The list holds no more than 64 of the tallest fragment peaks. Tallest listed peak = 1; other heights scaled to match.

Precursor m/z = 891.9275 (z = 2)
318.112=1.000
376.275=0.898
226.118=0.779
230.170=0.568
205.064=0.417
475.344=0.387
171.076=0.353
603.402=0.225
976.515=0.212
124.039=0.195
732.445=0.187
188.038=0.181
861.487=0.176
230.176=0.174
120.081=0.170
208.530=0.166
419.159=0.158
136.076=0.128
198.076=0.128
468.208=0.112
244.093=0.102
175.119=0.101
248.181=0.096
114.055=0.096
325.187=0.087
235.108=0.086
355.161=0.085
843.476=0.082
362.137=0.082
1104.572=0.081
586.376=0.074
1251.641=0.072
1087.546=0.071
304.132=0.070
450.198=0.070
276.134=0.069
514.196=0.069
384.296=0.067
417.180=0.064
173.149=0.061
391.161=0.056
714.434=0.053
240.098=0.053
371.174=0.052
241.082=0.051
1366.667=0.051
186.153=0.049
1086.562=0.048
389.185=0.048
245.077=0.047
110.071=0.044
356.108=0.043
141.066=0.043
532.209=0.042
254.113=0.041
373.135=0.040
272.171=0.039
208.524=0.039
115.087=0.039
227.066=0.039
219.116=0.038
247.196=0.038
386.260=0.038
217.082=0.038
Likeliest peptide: [+42.0106]-AGM[+15.9949]VDFQDEEQVK[+229.1629]
Conf.: confident, 99%
Mods: acetylation on the N-terminus, oxidation on M3 and a TMT 6/10/11-plex tag on K13; Mass error: +3.4 ppm; Intensity explained: 68%; Bonds covered: 12 of 12; Taxon: Homo sapiens; Order taken from the database: none
Fragment matches:
318.112=1.000 <b3>
376.275=0.898 <y1>
226.118=0.779 <unknown>
230.170=0.568 <tag ion>
205.064=0.417 <int GM[+15.9949]>
475.344=0.387 <y2>
171.076=0.353 <b2>
603.402=0.225 <y3>
976.515=0.212 <y6>
124.039=0.195 <unknown>
732.445=0.187 <y4>
188.038=0.181 <unknown>
861.487=0.176 <y5>
230.176=0.174 <unknown>
120.081=0.170 <imm(F)>
208.530=0.166 <unknown>
419.159=0.158 <int GM[+15.9949]VD>
136.076=0.128 <unknown>
198.076=0.128 <unknown>
468.208=0.112 <b5-CH4SO>
244.093=0.102 <int QD>
175.119=0.101 <unknown>
248.181=0.096 <unknown>
114.055=0.096 <b1>
325.187=0.087 <unknown>
235.108=0.086 <unknown>
355.161=0.085 <unknown>
843.476=0.082 <y5-H2O>
362.137=0.082 <int M[+15.9949]VD>
1104.572=0.081 <y7>
586.376=0.074 <y3-NH3>
1251.641=0.072 <y8>
1087.546=0.071 <y7-NH3>
304.132=0.070 <int GM[+15.9949]V>
450.198=0.070 <unknown>
276.134=0.069 <int FQ>
514.196=0.069 <b5-H2O>
384.296=0.067 <unknown>
417.180=0.064 <b4>
173.149=0.061 <unknown>
391.161=0.056 <int DFQ>
714.434=0.053 <y4-H2O>
240.098=0.053 <unknown>
371.174=0.052 <unknown>
241.082=0.051 <unknown>
1366.667=0.051 <y9>
186.153=0.049 <unknown>
1086.562=0.048 <y7-H2O>
389.185=0.048 <a4>
245.077=0.047 <int DE>
110.071=0.044 <unknown>
356.108=0.043 <unknown>
141.066=0.043 <unknown>
532.209=0.042 <b5>
254.113=0.041 <b3-CH4SO>
373.135=0.040 <int QDE>
272.171=0.039 <unknown>
208.524=0.039 <unknown>
115.087=0.039 <unknown>
227.066=0.039 <int DE-H2O>
219.116=0.038 <unknown>
247.196=0.038 <unknown>
386.260=0.038 <unknown>
217.082=0.038 <int DE-CO>

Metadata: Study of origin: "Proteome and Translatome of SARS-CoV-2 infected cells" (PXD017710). This sample is of Homo sapiens origin. Conditions of this sample: run type: fraction series; material: cells; fraction: 1. Protease for the digest: trypsin. Spectra were recorded on Q Exactive HF using HCD fragmentation.